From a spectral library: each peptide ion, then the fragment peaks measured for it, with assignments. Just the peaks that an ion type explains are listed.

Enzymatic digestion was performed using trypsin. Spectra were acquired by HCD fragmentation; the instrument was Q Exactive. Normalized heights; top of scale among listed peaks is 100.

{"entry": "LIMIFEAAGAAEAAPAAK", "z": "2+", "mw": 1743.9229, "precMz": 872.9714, "data": [[120.081, 21.64, "imm. F"], [129.102, 12.27, "y1-H2O"], [141.102, 13.90, "internal AP-CO"], [169.097, 32.32, "internal AP"], [199.180, 31.25, "a2"], [217.136, 19.07, "internal IM-CO"], [218.149, 13.23, "y2"], [227.175, 65.92, "b2"], [240.134, 13.33, "internal AAP"], [245.130, 14.50, "internal IM"], [358.215, 40.50, "b3"], [386.239, 100.00, "y4"], [457.280, 18.79, "y5"], [528.315, 13.82, "y6"], [657.353, 12.61, "y7"], [728.396, 15.93, "y8"], [856.452, 37.04, "y10"], [927.490, 22.23, "y11"], [998.524, 21.34, "y12"], [1274.637, 17.30, "y14"]]}
Certainty: 0.99

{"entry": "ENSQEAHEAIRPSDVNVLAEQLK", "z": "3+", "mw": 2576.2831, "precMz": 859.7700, "data": [[110.072, 16.20, "imm. H"], [129.102, 37.25, "y1-H2O"], [130.086, 26.30, "y1-NH3"], [147.112, 33.45, "y1"], [216.097, 13.60, "a2"], [226.082, 27.41, "b2-H2O"], [244.093, 15.50, "b2"], [260.197, 25.38, "y2"], [313.115, 18.62, "b3-H2O"], [371.229, 14.30, "y3-NH3"], [588.333, 15.30, "y5"], [778.736, 20.35, "y21³⁺"], [826.970, 24.62, "y15²⁺"], [827.470, 28.70, "y15²⁺ M+1"], [853.764, 57.42, "parent-H2O³⁺"], [854.098, 100.00, "parent-NH3³⁺"], [880.394, 19.43, "b16-H2O²⁺"], [889.415, 31.98, "b16²⁺"], [891.487, 30.74, "y16²⁺"], [930.435, 16.76, "b17-NH3²⁺"], [938.944, 33.36, "b17²⁺"], [960.017, 45.23, "y17²⁺"], [995.534, 42.82, "y18²⁺"], [1013.601, 13.76, "y9"], [1022.490, 14.55, "b19-NH3²⁺"], [1030.999, 19.76, "b19²⁺"], [1060.057, 16.96, "y19²⁺"], [1060.556, 26.22, "y19²⁺ M+1"], [1095.526, 25.18, "b20²⁺"], [1167.603, 16.02, "y21²⁺"]]}
Certainty: 0.99